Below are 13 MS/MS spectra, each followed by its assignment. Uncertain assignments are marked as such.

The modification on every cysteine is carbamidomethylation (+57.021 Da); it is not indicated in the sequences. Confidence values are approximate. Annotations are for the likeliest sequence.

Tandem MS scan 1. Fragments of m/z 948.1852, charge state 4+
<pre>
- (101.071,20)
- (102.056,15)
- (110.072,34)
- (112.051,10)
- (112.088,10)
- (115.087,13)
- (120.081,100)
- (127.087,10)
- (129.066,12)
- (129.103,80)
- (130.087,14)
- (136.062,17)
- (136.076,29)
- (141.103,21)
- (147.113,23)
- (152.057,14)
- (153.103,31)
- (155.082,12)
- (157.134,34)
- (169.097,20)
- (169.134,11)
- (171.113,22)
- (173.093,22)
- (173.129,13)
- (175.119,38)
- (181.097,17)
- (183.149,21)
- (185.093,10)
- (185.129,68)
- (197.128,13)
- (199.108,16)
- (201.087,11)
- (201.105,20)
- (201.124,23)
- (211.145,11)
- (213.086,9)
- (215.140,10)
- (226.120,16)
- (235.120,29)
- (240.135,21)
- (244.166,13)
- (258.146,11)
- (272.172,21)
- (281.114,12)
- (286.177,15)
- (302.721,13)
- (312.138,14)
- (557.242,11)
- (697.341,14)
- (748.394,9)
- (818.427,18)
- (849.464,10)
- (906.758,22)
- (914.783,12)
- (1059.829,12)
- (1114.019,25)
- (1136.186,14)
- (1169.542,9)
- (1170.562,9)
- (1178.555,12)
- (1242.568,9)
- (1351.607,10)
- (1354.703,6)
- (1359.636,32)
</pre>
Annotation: no ion series assigned
Candidate: unassigned

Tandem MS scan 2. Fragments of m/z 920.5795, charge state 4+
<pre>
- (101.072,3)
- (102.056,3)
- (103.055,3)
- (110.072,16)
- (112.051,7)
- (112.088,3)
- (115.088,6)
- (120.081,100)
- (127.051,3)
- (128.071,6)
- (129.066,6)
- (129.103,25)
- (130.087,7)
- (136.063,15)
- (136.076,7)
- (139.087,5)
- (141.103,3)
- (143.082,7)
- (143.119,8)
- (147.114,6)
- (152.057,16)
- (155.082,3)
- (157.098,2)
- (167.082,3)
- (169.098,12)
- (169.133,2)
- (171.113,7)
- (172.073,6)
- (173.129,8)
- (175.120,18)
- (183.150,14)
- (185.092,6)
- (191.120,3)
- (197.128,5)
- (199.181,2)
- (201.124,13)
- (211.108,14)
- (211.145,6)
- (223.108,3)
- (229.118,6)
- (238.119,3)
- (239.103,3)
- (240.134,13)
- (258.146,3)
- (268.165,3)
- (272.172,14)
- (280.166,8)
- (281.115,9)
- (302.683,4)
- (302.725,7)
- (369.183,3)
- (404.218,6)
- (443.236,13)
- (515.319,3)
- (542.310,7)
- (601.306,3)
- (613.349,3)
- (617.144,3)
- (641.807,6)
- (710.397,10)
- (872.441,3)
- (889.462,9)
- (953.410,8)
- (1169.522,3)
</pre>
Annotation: no ion series assigned
Candidate: no reliable match

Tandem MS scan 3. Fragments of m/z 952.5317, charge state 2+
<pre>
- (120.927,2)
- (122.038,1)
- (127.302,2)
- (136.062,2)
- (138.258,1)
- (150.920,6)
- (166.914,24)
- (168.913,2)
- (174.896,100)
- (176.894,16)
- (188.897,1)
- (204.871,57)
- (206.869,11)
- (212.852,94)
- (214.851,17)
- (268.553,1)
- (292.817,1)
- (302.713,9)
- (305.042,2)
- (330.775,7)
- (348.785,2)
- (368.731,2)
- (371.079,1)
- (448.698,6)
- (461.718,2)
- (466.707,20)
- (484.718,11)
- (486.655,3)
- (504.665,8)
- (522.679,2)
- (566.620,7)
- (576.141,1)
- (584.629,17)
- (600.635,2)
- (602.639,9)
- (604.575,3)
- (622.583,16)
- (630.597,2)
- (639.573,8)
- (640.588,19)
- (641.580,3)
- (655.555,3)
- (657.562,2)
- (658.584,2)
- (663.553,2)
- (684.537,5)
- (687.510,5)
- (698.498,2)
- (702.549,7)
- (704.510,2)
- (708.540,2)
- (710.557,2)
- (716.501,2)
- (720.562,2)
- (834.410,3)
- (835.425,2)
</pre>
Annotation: no ion series assigned
Candidate: no confident match

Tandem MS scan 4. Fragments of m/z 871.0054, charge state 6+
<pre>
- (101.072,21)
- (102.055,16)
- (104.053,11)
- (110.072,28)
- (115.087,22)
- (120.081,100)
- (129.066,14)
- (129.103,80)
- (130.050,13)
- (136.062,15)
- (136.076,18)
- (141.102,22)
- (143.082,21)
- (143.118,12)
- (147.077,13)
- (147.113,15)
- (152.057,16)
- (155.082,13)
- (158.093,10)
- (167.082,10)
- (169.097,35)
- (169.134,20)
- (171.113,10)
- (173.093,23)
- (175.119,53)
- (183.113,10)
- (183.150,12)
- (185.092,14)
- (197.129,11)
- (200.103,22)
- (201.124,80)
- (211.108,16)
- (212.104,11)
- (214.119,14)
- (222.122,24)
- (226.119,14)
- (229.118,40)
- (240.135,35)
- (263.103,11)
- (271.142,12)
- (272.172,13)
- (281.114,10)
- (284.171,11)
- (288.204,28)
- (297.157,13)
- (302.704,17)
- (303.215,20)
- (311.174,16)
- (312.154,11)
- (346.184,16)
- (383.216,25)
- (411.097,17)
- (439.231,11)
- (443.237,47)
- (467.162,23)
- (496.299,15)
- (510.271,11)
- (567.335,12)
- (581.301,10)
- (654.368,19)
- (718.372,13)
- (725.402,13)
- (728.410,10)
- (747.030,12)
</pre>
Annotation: no ion series assigned
Candidate: no reliable match

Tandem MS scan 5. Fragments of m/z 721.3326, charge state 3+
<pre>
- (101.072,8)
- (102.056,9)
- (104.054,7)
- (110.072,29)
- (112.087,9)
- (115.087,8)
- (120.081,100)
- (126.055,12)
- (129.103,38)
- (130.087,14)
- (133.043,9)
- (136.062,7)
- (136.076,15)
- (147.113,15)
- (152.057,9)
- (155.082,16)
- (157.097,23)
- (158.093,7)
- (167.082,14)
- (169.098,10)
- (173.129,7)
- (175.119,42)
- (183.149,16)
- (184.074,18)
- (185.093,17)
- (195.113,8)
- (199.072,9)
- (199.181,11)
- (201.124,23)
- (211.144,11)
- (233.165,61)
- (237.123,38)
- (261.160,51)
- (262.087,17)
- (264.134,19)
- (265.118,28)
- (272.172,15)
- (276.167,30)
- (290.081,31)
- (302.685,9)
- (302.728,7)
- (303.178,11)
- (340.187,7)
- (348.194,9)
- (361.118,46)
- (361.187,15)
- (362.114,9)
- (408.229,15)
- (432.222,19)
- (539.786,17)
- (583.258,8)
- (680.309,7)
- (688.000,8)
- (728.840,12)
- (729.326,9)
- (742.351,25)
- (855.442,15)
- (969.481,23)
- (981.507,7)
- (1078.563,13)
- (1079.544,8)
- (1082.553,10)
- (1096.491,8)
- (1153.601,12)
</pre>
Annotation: no ion series assigned
Candidate: unidentified

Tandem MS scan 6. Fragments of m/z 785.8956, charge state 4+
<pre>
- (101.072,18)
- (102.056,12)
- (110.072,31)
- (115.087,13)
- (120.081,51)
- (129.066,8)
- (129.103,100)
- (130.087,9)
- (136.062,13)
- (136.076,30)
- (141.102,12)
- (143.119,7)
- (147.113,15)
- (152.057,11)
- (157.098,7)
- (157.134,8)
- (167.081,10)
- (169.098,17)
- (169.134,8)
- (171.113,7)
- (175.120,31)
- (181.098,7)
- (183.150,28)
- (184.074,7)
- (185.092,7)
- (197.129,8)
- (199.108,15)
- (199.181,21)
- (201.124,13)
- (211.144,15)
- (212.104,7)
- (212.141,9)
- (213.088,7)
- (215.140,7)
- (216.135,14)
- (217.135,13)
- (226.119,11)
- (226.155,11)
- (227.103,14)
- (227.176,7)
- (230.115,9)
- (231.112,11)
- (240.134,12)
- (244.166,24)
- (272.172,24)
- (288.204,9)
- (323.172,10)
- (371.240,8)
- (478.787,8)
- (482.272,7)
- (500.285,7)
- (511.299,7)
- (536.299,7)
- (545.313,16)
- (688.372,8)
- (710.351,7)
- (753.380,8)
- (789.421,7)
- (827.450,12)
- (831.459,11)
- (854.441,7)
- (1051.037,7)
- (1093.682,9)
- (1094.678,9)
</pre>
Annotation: no ion series assigned
Candidate: unassigned

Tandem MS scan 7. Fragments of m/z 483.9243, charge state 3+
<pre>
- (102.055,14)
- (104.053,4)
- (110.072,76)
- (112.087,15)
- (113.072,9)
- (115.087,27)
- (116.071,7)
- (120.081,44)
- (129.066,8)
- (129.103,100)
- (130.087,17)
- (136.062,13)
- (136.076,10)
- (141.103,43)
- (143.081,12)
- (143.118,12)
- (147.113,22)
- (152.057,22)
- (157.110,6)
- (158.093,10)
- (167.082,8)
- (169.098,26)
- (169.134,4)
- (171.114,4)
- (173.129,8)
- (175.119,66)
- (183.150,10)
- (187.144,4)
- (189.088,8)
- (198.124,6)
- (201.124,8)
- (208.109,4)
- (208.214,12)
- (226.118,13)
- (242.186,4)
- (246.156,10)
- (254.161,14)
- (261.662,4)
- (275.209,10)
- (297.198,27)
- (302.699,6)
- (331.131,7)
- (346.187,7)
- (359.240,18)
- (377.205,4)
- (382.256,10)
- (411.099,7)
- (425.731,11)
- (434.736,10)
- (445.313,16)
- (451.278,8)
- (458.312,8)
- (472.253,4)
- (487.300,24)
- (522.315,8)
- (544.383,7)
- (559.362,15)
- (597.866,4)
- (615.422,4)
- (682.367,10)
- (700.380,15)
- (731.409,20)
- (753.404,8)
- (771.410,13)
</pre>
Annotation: 175.119 is y1, 246.156 is y2, 359.240 is y3, 458.312 is y4, 559.362 is y5, 731.409 is y7, 254.161 is b2, 382.256 is b3, 157.110 is y1-H2O, 158.093 is y1-NH3, 451.278 is b4-H3PO4, 522.315 is b5-H3PO4, 261.662 is b5-H3PO4++, 112.087 is Imm-R-NH3
Candidate: RPKS(+79.97)AVGDTVIAR
Match probability: 90%

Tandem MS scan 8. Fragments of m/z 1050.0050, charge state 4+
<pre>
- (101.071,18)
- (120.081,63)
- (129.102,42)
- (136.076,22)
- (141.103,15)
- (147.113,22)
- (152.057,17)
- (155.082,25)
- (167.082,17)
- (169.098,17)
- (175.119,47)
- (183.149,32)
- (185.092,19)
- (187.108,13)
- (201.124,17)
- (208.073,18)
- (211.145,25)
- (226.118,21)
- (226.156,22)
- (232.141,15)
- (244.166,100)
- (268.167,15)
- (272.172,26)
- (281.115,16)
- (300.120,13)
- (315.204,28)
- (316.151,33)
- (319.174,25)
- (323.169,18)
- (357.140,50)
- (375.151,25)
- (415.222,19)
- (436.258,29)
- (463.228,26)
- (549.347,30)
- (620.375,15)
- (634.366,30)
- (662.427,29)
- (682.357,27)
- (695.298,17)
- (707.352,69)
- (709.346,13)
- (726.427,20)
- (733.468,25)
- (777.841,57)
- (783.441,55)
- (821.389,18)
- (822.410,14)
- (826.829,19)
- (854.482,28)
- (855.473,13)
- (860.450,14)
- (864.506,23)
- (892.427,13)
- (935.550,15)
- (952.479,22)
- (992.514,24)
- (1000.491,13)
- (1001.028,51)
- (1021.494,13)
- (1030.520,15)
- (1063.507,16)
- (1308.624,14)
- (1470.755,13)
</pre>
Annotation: no ion series assigned
Candidate: unassigned

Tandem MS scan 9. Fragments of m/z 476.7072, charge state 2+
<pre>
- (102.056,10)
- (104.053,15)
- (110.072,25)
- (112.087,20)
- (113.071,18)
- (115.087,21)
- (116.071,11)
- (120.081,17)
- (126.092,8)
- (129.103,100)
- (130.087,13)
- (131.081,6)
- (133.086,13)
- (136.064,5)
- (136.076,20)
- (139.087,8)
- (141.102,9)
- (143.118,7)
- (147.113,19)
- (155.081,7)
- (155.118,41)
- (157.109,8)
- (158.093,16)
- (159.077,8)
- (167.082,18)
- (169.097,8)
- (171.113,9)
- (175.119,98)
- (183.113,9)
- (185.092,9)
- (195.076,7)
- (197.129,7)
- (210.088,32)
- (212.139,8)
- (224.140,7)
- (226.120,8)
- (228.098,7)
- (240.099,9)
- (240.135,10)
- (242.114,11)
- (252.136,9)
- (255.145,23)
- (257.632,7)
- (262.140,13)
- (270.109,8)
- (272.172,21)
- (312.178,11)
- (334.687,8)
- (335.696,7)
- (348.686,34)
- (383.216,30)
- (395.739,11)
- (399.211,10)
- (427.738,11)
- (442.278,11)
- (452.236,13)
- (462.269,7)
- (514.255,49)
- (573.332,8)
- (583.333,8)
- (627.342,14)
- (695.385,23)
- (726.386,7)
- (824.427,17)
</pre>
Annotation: 175.119 is y1, 312.178 is y2, 383.216 is y3, 514.255 is y4, 257.632 is y4++, 627.342 is y5, 159.077 is b2, 157.109 is y1-H2O, 158.093 is y1-NH3, 348.686 is y6-H3PO4++, 228.098 is b3-H3PO4, 131.081 is a2, 104.053 is Imm-M, 110.072 is Imm-H, 112.087 is Imm-R-NH3
Candidate: ASS(+79.97)IMAHR
Match probability: 95%

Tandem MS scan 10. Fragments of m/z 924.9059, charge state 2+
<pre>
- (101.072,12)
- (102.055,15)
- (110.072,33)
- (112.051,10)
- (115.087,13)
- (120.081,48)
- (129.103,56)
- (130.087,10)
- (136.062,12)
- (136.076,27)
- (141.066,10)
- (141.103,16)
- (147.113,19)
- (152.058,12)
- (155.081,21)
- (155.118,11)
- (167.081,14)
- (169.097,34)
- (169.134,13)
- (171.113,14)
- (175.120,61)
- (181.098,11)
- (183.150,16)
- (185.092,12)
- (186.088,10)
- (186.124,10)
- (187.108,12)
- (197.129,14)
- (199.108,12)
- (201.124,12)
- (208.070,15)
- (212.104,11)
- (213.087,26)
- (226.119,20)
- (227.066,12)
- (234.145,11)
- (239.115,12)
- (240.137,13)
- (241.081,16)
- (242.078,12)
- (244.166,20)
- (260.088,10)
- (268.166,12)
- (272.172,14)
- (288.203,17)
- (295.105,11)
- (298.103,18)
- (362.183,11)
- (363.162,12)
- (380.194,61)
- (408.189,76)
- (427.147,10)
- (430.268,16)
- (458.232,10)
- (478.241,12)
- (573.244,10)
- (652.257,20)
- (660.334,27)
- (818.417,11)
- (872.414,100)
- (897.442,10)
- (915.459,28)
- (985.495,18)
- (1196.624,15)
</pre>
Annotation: no ion series assigned
Candidate: unknown

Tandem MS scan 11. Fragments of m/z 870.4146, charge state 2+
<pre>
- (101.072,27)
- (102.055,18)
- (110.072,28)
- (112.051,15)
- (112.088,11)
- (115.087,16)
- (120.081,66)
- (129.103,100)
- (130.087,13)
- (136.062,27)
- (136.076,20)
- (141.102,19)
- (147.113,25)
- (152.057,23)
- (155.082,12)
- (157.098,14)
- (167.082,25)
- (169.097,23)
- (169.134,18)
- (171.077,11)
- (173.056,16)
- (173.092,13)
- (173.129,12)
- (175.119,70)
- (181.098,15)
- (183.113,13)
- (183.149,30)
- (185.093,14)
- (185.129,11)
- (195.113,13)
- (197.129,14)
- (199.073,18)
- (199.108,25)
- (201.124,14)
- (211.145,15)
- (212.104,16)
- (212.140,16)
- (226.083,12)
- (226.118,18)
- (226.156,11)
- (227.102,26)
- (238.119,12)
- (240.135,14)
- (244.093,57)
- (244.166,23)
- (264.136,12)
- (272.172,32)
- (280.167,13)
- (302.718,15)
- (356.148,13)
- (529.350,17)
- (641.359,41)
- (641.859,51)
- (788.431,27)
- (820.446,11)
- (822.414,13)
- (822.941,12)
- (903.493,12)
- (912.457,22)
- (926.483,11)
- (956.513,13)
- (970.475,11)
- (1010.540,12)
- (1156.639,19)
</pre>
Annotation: 175.119 is y1, 529.350 is y4, 788.431 is y7, 173.056 is b2, 244.093 is b3, 956.513 is y9-H3PO4, 1156.639 is y11-H3PO4, 226.083 is b3-H2O, 101.072 is Imm-Q, 102.055 is Imm-E, 112.088 is Imm-R-NH3
Candidate: DGALESLS(+79.97)VSGDLQLR
Match probability: 60%
Other contenders: DGALES(+79.97)LSVSGDLQLR [15%]

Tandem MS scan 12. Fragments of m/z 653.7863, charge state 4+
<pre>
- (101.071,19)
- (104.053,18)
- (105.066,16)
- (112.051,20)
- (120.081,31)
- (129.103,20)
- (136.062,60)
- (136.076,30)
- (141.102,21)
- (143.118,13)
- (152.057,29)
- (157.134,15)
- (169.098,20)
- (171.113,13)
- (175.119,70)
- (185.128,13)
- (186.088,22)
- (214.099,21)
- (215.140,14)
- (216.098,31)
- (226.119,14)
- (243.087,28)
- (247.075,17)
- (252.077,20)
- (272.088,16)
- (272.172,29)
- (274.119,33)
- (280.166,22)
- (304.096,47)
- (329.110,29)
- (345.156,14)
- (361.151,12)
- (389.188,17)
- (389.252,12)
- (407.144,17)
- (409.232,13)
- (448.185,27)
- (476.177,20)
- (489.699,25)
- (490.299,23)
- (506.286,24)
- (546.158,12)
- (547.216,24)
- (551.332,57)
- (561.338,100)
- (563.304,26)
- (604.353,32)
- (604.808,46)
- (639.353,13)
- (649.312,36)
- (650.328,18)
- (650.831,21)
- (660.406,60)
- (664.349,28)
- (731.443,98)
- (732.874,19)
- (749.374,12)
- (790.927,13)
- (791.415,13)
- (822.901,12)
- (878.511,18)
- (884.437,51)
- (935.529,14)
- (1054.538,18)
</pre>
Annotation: no ion series assigned
Candidate: no peptide assigned

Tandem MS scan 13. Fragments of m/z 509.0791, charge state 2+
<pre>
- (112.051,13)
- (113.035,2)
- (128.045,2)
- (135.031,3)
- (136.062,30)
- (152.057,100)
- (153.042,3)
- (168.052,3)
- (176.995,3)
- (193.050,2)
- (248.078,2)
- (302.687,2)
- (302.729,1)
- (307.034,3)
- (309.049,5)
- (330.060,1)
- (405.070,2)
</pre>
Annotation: no ion series assigned
Candidate: no peptide assigned

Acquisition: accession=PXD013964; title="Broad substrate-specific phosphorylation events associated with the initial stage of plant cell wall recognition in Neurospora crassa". Species: Neurospora crassa. The sample was digested using trypsin. The instrument was Q Exactive.